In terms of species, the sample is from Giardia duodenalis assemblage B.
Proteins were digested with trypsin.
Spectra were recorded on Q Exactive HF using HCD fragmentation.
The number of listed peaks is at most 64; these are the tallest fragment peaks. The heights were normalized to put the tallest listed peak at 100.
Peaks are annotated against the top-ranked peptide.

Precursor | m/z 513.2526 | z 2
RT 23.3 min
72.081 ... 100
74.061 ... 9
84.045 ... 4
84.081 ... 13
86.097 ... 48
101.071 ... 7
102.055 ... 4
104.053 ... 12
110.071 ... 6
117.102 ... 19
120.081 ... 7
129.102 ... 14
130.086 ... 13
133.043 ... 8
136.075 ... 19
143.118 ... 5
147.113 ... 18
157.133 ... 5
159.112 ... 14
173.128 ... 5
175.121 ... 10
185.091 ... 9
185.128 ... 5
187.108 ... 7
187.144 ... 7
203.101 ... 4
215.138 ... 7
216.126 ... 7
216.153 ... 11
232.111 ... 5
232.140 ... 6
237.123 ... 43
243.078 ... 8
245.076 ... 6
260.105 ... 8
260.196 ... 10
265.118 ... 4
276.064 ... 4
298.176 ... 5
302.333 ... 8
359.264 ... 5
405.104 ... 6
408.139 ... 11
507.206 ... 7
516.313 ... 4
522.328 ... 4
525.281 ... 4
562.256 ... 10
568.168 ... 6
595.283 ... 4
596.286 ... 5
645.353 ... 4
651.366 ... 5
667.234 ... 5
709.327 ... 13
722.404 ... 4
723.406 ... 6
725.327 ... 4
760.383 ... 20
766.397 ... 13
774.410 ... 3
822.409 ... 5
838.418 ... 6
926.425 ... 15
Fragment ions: 72.081 (immonium V) | 84.045 (immonium E-18) | 84.081 (immonium K-17) | 86.097 (immonium L/I) | 102.055 (immonium E) | 129.102 (y1-18) | 130.086 (y1-17) | 133.043 (immonium C(cam)) | 136.075 (immonium Y) | 147.113 (y1) | 232.111 (a2) | 260.105 (b2) | 260.196 (y2) | 359.264 (y3) | 405.104 (internal C[+57.0215]DE) | 408.139 (internal DEY) | 507.206 (internal DEYV) | 522.328 (y4) | 568.168 (internal C[+57.0215]DEY) | 651.366 (y5) | 667.234 (b5) | 766.397 (y6) | 926.425 (y7)
Sequence: VC[+57.0215]DEYVIK (prob. 0.99)
Modifications: carbamidomethylation on C2
Calculated mass: 1024.4899 Da
Mass error: +0.7 ppm
Protein match: Pyruvate kinase (QR46_2469, A0A132NTY8)
Position in protein: 505-512
Residues the ladder does not order: none